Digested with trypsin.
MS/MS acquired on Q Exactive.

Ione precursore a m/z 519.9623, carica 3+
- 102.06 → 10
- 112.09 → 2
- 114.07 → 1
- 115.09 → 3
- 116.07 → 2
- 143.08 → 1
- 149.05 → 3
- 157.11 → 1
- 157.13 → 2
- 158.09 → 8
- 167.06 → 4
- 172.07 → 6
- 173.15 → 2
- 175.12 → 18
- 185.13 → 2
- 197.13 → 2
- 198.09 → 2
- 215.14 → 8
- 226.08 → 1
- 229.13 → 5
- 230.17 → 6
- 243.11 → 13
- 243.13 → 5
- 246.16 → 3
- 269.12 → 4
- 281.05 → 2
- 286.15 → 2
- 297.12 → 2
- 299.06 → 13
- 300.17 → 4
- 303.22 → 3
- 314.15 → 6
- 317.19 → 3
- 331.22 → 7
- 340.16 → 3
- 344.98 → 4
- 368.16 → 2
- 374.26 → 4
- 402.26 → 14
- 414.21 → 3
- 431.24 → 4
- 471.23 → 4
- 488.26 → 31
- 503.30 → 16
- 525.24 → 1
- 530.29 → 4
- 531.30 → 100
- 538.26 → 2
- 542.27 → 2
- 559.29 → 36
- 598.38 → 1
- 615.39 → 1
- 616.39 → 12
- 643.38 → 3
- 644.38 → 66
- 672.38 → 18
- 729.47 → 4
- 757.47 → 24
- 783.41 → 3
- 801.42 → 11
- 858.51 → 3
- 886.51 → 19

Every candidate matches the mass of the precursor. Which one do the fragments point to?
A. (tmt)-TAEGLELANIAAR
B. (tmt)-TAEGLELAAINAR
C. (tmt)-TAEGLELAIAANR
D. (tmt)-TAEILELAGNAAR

Best fit: D
Matched b and y ion counts: 6 for A, 5 for B, 5 for C and 14 for D.

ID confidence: almost certain, 99%
Labelled peaks: y1 (175.12), y2 (246.16), y3 (317.19), y4 (431.24), y5 (488.26), y6 (559.29), y7 (672.38), y8 (801.42), b1 (331.22), b2 (402.26), b3 (531.30), b4 (644.38), b5 (757.47), b6 (886.51), y1-H2O (157.11), y1-NH3 (158.09), y2-NH3 (229.13), y3-NH3 (300.17), y4-NH3 (414.21), y5-NH3 (471.23), y6-NH3 (542.27), y8-H2O (783.41), a1 (303.22), a2 (374.26), a3 (503.30), a4 (616.39), a5 (729.47), a6 (858.51), int(AA-CO) (115.09), int(AA) (143.08), int(LA-CO) (157.13), int(GN) (172.07), int(LA) (185.13), int(EI-CO) (215.14), int(AGN) (243.11), int(EI) (243.13), int(AGNA) (314.15), imm E (102.06), imm R-NH3 (112.09), whole tag (230.17)